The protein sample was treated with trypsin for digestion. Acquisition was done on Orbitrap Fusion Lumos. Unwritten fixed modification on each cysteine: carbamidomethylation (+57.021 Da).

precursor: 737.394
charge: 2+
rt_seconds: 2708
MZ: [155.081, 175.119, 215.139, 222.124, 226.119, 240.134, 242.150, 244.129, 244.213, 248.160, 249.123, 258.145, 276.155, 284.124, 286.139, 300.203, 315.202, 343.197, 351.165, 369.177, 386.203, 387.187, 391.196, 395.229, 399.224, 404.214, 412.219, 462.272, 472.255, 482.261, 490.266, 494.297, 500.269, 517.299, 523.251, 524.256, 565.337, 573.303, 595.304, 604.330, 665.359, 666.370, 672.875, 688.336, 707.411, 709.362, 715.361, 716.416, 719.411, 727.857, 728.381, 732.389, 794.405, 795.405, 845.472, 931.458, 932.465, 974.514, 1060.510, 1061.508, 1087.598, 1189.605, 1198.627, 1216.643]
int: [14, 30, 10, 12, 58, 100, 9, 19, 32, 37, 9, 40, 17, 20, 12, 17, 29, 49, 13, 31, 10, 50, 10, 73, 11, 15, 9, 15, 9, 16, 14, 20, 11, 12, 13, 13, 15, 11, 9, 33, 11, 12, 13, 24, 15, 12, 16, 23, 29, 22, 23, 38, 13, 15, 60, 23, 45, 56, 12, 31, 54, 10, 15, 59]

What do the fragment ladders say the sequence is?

The precursor at m/z 737.394 with charge 2+ has a neutral mass of 1472.773 Da.

y series read C-terminus first; origin at water plus a proton (19.018):
y2 276.155: +257.137 = possibly E + K, or R + T
y3 404.214: +128.059 = Q
y4 517.299: +113.085 = L/I
y5 604.330: +87.031 = S
y6 732.389: +128.059 = Q
y7 845.472: +113.083 = L/I
y8 974.514: +129.042 = E
y9 1087.598: +113.084 = L/I
y10 1216.643: +129.045 = E
From: last y ion; to: whole peptide (MH+); difference: 257.14 = possibly E + K, or R + T

b ladder from the N-terminus, baseline proton = 1.007:
b2 258.145: +257.138 = possibly E + K, or R + T
b3 387.187: +129.042 = E
b4 500.269: +113.082 = L/I
b? 1198.627: +698.358 = residues not identified by this step
Remainder from the last b ion to MH+ minus water: 257.14 = possibly E + K, or R + T

Result: <gap 257.138>ELELQSLQ<gap 257.137>, incomplete where a mass is shown. Read L as L or I.

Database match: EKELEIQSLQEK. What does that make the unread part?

257.138 Da is EK, whose residues add up to 257.138.
257.137 Da is EK, whose residues add up to 257.138.
Whole peptide: calculated 1472.772 Da, measured 1472.773.

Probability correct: 0.99
Ions assigned:
- y2+, 276.155
- y3+, 404.214
- y4+, 517.299
- y5+, 604.330
- y6+, 732.389
- y7+, 845.472
- y8+, 974.514
- y9+, 1087.598
- y10+, 1216.643
- y11++, 672.875
- b2+, 258.145
- b3+, 387.187
- b4+, 500.269
- b10+, 1198.627
- y3-H2O+, 386.203
- y6-NH3+, 715.361
- b2-H2O+, 240.134
- b3-H2O+, 369.177
- b4-H2O+, 482.261
- precursor-H2O++, 728.381
- internal IQ, 242.150